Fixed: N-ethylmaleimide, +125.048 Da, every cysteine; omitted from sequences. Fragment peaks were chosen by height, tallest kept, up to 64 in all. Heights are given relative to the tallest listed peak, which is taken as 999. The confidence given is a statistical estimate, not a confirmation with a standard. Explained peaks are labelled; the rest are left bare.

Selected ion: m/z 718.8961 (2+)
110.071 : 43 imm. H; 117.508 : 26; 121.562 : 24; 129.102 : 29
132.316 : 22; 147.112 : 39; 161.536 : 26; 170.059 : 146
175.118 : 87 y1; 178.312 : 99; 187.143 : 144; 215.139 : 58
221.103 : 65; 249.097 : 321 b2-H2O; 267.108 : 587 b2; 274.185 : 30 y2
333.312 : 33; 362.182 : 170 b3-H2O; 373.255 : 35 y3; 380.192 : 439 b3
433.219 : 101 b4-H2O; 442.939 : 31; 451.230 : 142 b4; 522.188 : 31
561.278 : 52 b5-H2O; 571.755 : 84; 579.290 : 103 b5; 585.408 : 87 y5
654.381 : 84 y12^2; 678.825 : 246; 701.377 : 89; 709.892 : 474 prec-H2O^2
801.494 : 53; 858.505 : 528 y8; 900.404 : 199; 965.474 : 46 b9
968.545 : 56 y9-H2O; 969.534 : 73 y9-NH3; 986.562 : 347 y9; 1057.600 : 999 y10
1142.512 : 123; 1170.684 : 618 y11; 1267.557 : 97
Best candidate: EHIAQGTDIVVVR [99%]
Molecular formula: C62H105N19O20; Mass error: -0.5 ppm; Matched intensity: 77%; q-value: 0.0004; Observed mass: 1435.778 Da; Order not shown by the fragments: G6-D8

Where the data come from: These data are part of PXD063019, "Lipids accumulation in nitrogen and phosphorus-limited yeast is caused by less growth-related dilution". The study's record names Yarrowia lipolytica and Rhodotorula toruloides. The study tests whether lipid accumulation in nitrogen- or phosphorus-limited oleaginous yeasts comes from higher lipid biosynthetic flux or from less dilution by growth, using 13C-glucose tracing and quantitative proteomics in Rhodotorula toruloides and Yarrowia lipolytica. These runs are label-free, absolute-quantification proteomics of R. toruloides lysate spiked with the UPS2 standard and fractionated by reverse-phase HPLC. Sample conditions: strain: IFO0880; material: cells; method: label-free data-dependent acquisition, Orbitrap Fusion Lumos. Proteolysis was carried out with trypsin. Fragmentation type: HCD.